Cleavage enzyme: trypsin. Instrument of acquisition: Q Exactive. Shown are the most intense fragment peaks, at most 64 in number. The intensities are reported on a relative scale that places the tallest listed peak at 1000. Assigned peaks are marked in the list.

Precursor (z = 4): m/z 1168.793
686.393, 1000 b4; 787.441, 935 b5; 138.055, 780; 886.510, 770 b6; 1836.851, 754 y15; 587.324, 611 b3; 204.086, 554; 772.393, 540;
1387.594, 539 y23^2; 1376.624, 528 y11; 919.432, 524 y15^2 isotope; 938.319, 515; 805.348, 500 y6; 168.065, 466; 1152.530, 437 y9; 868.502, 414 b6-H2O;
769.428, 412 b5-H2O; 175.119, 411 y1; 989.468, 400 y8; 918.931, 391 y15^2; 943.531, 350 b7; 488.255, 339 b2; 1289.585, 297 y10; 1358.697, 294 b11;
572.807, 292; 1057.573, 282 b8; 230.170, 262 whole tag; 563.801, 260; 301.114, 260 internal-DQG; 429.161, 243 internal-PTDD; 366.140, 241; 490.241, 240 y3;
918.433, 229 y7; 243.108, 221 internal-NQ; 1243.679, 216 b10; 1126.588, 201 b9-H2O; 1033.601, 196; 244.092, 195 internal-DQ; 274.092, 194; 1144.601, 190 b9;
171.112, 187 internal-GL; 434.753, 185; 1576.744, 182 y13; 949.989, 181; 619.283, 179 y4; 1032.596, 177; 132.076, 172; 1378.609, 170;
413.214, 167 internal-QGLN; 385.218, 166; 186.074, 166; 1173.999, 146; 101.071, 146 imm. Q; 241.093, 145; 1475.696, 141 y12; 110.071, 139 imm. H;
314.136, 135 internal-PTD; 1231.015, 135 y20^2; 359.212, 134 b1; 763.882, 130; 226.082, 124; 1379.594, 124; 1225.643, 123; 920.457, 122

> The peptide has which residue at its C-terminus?
Arginine, R.

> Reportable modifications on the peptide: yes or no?
Yes, the following: a TMT 6/10/11-plex tag on the N-terminus and carbamidomethylation on C22.

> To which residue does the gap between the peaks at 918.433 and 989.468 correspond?
Difference 71.035, in line with alanine (A) (residue mass 71.037).

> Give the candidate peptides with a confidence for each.
[+229.1629]-EEVVTVGNSVDQGLNQPTDDSC[+57.0215]FDPYTVSHYAIGEEWER
Estimated probability: 0.99

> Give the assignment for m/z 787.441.
That's b5 at m/z 787.441, in other words the first 5 residues (EEVVT), charge 1+.

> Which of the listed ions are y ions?
y1, y3, y4, y6, y7, y8, y9, y10, y11, y12, y13, y15, y20 and y23.

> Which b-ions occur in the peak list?
b1, b2, b3, b4, b5, b6, b7, b8, b9, b10 and b11.